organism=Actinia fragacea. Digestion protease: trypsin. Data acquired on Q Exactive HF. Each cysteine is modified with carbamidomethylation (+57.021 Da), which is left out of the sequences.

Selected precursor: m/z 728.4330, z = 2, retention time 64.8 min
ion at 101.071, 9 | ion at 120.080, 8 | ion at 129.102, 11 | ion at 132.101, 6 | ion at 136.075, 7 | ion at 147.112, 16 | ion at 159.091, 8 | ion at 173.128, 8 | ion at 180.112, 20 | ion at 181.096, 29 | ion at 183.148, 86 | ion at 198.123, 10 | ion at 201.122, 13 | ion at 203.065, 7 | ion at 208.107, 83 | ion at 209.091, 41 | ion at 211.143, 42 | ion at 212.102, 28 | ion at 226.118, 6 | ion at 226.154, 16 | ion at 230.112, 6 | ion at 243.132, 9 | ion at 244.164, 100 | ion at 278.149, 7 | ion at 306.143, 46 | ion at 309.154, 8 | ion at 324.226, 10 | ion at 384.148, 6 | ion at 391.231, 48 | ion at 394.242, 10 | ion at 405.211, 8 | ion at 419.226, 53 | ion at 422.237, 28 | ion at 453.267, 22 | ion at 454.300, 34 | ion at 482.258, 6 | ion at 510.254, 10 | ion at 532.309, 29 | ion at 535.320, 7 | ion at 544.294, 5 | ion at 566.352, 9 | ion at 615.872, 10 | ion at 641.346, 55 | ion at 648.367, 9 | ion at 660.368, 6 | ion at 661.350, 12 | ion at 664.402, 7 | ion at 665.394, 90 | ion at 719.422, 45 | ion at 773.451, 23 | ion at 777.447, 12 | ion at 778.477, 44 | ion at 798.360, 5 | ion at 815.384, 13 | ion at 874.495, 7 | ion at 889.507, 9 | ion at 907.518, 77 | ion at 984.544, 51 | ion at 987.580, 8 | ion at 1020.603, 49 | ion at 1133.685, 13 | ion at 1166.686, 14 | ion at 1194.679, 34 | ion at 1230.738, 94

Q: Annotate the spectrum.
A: 147.112 -> y1+; 244.164 -> y2+; 454.300 -> y4+; 665.394 -> y6+; 778.477 -> y7+; 907.518 -> y8+; 1020.603 -> y9+; 1133.685 -> y10+; 1230.738 -> y11+; 615.872 -> y11++; 664.402 -> y12++; 226.118 -> b2+; 129.102 -> y1-H2O+; 226.154 -> y2-H2O+; 648.367 -> y6-NH3+; 889.507 -> y8-H2O+; 208.107 -> b2-H2O+; 209.091 -> b2-NH3+; 306.143 -> b3-NH3+; 419.226 -> b4-NH3+; 532.309 -> b5-NH3+; 660.368 -> b6-H2O+; 661.350 -> b6-NH3+; 773.451 -> b7-H2O+; 984.544 -> b9-H2O+; 1194.679 -> b11-H2O+; 101.071 -> a1+; 198.123 -> a2+; 719.422 -> precursor-H2O++; 183.148 -> int PL-CO; 211.143 -> int PL; 212.102 -> int PN; 243.132 -> int LE; 309.154 -> int PNP; 324.226 -> int PLL; 422.237 -> int LPNP; 453.267 -> int PLLE; 566.352 -> int PLLEL

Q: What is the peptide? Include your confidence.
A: QPPLLELPNPLPK
Confidence: 99%

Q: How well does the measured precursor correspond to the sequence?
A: The theoretical m/z is 728.4321, which gives an error of +1.2 ppm.

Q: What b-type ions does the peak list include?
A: b2.